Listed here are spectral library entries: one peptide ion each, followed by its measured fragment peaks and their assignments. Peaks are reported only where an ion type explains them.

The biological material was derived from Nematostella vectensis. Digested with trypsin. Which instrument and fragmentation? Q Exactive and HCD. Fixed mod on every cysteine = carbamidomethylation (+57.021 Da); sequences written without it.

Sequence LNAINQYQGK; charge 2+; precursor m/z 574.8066
84.045 8 immonium Q-NH3
84.081 14 immonium K-NH3
86.097 100 immonium L/I
87.056 5 immonium N
101.071 8 immonium Q
129.102 51 y(1)-H2O
130.086 4 y(1)-NH3
136.076 10 immonium Y
147.113 8 y(1)
157.134 13 AI-CO internal
158.092 5 NA-CO internal
185.129 5 AI internal
186.087 10 NA internal
186.123 4 y(2)-H2O
200.139 9 a(2)
204.134 20 y(2)
211.108 17 b(2)-NH3
228.134 62 b(2)
243.109 8 NQ internal
281.160 3 b(3)-H2O
282.144 3 b(3)-NH3
299.171 47 b(3)
314.181 4 y(3)-H2O
315.165 8 y(3)-NH3
332.192 12 y(3)
406.171 4 NQY internal
495.257 15 y(4)
623.314 6 y(5)
720.329 8 y(6)-NH3
737.357 42 y(6)
850.441 15 y(7)
921.478 22 y(8)
1035.520 4 y(9)
Estimated probability: 99%

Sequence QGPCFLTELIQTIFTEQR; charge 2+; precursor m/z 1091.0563
283.140 21 b(3)
303.177 28 y(2)
426.143 22 b(4)-NH3
573.212 27 b(5)-NH3
680.336 62 y(5)
686.294 17 b(6)-NH3
787.354 15 b(7)-NH3
793.418 21 y(6)
894.462 31 y(7)
1005.510 15 y(8)-NH3
1022.526 78 y(8)
1082.052 77 precursor-H2O^2
1135.607 69 y(9)
1248.688 28 y(10)
1377.735 68 y(11)
1478.799 100 y(12)
1591.875 31 y(13)
Estimated probability: 99%